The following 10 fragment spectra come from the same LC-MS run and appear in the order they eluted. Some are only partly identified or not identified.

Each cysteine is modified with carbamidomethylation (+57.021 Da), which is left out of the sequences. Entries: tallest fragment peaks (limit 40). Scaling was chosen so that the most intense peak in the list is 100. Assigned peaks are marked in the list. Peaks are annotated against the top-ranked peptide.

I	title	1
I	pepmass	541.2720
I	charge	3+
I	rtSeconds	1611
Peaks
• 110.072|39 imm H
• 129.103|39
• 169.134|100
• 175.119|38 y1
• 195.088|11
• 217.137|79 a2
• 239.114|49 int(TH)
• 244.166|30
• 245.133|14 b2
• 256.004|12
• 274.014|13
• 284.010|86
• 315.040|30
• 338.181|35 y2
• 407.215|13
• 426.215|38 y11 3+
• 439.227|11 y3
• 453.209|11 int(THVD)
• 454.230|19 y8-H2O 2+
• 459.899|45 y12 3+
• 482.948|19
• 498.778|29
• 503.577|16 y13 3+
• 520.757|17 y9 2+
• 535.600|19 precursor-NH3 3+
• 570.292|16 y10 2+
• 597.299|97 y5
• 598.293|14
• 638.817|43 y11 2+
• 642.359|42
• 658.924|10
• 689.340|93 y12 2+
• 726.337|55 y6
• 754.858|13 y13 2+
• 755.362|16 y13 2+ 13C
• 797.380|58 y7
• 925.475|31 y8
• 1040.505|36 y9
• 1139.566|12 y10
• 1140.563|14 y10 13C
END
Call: LMTHVDKAEGTTYR 0.99

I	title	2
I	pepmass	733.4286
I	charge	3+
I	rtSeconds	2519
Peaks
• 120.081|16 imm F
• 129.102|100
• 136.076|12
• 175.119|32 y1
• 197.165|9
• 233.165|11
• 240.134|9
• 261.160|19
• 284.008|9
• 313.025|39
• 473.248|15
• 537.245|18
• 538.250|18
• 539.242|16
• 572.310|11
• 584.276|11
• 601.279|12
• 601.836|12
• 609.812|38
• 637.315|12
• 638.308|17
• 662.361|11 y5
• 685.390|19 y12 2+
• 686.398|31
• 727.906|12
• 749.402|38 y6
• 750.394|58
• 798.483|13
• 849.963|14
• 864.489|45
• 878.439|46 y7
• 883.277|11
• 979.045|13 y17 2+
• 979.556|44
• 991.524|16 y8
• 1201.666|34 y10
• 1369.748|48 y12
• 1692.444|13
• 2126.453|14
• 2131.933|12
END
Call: KIFLAQKPAPLLESPFKDR 0.90

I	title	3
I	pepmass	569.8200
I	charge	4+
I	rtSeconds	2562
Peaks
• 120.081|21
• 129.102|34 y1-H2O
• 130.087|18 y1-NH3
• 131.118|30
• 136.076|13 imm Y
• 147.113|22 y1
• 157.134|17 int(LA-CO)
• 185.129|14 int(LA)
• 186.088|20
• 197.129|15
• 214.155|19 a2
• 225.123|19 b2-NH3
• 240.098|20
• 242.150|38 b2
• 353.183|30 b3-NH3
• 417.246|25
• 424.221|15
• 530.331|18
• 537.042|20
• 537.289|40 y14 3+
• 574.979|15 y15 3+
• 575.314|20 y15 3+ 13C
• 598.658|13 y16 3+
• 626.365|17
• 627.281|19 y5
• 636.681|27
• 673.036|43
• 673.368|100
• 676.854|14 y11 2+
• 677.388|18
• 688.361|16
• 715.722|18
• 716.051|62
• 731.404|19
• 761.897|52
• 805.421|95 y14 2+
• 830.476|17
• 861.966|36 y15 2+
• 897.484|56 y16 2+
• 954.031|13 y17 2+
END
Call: IQQLAISGLKVNRLDMYGEK 0.90

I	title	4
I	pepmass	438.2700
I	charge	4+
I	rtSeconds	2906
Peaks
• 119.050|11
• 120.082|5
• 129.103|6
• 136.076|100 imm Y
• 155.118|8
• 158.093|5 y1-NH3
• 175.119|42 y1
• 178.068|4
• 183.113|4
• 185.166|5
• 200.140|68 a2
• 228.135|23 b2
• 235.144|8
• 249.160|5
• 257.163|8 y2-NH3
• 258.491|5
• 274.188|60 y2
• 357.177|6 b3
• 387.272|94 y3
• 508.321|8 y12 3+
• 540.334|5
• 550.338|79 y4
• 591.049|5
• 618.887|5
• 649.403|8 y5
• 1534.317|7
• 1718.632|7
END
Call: NIEIKKLVYVYLVR 0.99

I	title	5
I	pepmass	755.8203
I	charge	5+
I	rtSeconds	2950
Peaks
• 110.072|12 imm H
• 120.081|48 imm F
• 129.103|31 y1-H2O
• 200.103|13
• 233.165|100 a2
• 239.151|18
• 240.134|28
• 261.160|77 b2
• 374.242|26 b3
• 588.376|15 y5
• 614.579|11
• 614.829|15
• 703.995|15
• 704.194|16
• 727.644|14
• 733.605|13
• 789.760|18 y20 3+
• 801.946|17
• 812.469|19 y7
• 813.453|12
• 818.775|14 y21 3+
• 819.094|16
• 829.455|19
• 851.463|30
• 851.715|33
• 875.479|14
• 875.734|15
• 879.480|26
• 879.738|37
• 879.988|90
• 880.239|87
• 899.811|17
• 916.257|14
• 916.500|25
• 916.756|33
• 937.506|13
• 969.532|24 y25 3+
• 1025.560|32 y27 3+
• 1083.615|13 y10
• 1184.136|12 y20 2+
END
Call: IFLAQKPAPLLESPFKDRDHFQLGTLSHTLNIK 0.90

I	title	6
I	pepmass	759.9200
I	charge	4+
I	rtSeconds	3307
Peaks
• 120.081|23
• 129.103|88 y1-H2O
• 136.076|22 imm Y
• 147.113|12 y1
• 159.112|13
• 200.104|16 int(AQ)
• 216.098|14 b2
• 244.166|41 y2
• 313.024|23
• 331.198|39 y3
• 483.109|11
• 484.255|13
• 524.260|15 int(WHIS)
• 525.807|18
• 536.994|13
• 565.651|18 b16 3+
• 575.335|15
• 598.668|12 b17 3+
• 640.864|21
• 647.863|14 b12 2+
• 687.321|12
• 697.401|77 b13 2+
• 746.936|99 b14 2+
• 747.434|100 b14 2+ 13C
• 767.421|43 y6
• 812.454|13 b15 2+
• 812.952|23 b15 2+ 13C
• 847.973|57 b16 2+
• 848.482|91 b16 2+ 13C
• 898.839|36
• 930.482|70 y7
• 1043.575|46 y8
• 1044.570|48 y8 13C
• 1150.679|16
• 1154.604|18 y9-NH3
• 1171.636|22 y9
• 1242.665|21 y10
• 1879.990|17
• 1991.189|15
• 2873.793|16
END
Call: NTKPLLQSRNAAVVMAVAQLYWHISPK selected as M+1 0.90

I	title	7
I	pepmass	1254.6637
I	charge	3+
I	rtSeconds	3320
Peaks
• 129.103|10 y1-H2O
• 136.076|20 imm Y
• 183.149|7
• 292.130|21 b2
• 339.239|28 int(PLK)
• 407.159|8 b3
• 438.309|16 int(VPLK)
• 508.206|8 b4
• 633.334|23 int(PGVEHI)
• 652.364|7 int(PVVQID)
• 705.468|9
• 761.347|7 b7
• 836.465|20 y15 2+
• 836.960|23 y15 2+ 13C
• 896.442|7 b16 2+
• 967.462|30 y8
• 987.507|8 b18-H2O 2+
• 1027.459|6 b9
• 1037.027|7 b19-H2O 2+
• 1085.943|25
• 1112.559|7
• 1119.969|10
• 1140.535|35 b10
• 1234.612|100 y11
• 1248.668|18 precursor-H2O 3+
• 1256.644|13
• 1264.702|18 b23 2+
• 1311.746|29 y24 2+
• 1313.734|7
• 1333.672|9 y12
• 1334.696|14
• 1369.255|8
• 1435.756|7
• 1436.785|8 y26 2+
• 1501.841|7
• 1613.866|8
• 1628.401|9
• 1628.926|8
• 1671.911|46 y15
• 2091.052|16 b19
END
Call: YQDTPGVEHIPVVQIDLSVPLKVPGLPMSDQYVK 0.90

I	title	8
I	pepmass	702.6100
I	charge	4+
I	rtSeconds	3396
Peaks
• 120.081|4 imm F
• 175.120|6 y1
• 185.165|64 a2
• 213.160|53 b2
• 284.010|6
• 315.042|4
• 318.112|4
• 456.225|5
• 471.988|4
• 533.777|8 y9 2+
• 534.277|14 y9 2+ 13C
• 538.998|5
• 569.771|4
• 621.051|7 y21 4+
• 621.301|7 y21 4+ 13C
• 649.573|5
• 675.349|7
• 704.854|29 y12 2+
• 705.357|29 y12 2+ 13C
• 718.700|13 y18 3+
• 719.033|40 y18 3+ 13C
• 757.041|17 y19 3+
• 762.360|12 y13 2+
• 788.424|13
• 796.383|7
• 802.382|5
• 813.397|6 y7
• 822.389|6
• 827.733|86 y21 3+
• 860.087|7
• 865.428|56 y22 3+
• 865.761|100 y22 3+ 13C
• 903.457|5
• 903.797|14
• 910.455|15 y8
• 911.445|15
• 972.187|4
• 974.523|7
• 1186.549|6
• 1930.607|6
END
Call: VILPDDVRDFIDNLDRPPGSSYFR selected as M+1 0.90

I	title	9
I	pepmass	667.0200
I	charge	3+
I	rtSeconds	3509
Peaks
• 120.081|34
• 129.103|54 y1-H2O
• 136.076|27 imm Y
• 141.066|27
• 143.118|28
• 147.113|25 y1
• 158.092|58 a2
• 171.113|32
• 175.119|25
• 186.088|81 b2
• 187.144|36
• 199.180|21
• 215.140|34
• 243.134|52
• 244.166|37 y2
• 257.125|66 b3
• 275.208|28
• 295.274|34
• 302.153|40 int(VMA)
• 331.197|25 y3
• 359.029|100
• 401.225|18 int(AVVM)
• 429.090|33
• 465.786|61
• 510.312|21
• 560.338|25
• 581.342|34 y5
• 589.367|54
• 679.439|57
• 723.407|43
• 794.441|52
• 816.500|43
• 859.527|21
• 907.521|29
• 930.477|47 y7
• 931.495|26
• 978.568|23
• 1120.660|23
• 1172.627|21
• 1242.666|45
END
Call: NAAVVMAVAQ[Deamidated]LYWHISPK 0.45 / NAAVVMAVAQLYWHISPK selected as M+1 0.40

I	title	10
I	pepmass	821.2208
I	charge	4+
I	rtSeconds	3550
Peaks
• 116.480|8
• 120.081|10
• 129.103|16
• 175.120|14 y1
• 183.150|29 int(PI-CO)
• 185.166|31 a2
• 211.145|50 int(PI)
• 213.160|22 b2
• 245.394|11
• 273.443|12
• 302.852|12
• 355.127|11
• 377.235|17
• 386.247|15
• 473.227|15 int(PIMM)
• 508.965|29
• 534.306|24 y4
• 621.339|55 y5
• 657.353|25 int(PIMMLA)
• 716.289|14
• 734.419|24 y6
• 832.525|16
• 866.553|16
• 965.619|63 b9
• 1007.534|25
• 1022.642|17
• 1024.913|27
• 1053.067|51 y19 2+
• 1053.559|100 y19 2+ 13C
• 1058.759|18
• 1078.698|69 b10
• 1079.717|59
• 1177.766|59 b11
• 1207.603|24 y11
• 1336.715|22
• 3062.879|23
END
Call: VLSSIRVPIIVPIMMLAIKEASADLSPYVR 0.90

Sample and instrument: Origin (species): Homo sapiens. The digesting enzyme was trypsin. Fragmentation = HCD.